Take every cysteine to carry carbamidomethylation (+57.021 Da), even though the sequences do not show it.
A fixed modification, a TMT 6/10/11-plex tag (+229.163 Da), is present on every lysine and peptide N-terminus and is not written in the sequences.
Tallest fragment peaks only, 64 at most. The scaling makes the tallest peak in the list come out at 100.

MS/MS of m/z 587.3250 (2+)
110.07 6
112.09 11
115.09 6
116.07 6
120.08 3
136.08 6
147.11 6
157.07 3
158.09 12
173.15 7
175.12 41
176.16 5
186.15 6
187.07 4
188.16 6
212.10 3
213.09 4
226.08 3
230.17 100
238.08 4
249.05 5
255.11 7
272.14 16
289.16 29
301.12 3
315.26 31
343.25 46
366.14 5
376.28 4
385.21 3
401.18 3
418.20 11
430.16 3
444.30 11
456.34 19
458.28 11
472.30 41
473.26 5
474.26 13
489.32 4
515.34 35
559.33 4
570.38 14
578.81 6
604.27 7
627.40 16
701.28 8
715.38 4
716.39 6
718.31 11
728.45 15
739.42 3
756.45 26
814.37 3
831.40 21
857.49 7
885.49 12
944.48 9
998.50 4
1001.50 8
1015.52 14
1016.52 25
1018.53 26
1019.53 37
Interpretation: LLNGEENR
How sure: very strong
Other candidates: nothing close
PTMs: only the fixed ones | Elemental formula: C46[13C]4H85N14[15N]O17 | Matched intensity: 57% | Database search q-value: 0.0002 | Protein: Nuclear RNA export factor 1 (sbr, Q9U1H9) | Location: 431-438 | Taxon: Drosophila melanogaster | Measured neutral mass: 1172.635 Da
Peak identities: y1 175.12 | y2 289.16 | y3 418.20 | y5 604.27 | y6 718.31 | y7 831.40 | b1 343.25 | b2 456.34 | b3 570.38 | b4 627.40 | b5 756.45 | b6 885.49 | y1-NH3 158.09 | y2-NH3 272.14 | y3-NH3 401.18 | y6-NH3 701.28 | y7-NH3 814.37 | b5-NH3 739.42 | a1 315.26 | a5 728.45 | a6 857.49 | precursor-NH3^2 578.81 | int GE 187.07 | int NGE 301.12 | int NGEE 430.16 | imm(R-NH3) 112.09 | intact tag 230.17

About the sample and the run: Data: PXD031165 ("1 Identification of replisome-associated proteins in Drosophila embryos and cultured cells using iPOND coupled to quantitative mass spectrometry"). Sample from Drosophila melanogaster. Sample details: extract: iPOND streptavidin pull-down of EdU-labelled nascent chromatin; multiplexed conditions: EdU pulse and thymidine chase replicates. Cleaved with trypsin. Peptides were fragmented with HCD.